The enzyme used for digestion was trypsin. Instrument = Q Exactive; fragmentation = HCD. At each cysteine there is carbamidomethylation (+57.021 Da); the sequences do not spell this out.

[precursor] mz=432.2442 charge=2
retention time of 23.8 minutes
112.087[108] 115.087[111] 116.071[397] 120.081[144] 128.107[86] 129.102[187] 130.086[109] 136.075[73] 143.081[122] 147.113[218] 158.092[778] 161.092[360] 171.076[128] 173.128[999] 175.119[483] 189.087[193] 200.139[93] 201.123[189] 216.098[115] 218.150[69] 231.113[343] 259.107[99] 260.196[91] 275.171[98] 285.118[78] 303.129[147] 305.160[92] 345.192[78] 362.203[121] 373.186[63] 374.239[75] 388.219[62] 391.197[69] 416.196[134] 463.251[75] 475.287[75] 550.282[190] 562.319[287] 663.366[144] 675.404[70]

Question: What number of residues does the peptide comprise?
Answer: Peptide length = 8 residues.

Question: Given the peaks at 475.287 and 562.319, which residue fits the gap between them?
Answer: Subtraction gives 87.032, which matches the residue mass of serine (S) (87.032).

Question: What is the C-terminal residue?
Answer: Lysine [K].

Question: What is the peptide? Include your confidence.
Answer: TSISTNIK, confident

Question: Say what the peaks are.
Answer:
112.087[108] [none] 115.087[111] [none] 116.071[397] [none] 120.081[144] [none] 128.107[86] [none] 129.102[187] [y1-H2O] 130.086[109] [y1-NH3] 136.075[73] [none] 143.081[122] [none] 147.113[218] [y1] 158.092[778] [none] 161.092[360] [a2] 171.076[128] [b2-H2O] 173.128[999] [none] 175.119[483] [none] 189.087[193] [b2] 200.139[93] [none] 201.123[189] [none] 216.098[115] [none] 218.150[69] [none] 231.113[343] [none] 259.107[99] [none] 260.196[91] [y2] 275.171[98] [none] 285.118[78] [int(STN-H2O)] 303.129[147] [int(STN)] 305.160[92] [none] 345.192[78] [none] 362.203[121] [none] 373.186[63] [none] 374.239[75] [y3] 388.219[62] [none] 391.197[69] [none] 416.196[134] [none] 463.251[75] [none] 475.287[75] [y4] 550.282[190] [none] 562.319[287] [y5] 663.366[144] [none] 675.404[70] [y6]